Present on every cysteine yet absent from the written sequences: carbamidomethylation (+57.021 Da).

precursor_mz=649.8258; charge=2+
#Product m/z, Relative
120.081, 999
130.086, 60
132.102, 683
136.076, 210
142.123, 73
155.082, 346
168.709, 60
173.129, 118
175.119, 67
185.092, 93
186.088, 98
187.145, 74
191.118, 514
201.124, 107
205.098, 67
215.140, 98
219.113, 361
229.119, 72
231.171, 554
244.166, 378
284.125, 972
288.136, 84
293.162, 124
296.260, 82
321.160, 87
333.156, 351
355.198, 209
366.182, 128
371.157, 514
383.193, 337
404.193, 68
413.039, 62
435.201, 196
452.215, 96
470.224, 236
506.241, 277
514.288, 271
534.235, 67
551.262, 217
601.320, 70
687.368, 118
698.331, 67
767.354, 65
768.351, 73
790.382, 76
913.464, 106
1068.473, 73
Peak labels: 120.08 (imm(F)), 132.10 (y1), 191.12 (a2), 219.11 (b2), 231.17 (y2), 284.13 (int PGE), 333.16 (int FGQ), 371.16 (int SPGE), 383.19 (int PGEV), 404.19 (b4), 514.29 (y5), 534.24 (b5-NH3), 551.26 (b5), 601.32 (y6), 698.33 (b6), 767.35 (b7-H2O), 1068.47 (b10)
Hits:
* AFGQFFSPGEVI - almost certain
Elemental formula: C63H87N13O17
Explained intensity: 61%
Bonds covered: 7 of 11
Taxon: Homo sapiens
Neutral mass: 1297.637 Da
Peptide ends: one end was not made by the enzyme
Residues whose order the peaks leave open: A1-F2, G3-Q4, P8-E10

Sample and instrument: The sample was prepared from Homo sapiens. Conditions of this sample: material: sputum. Digestion: trypsin. The data come from Q Exactive HF.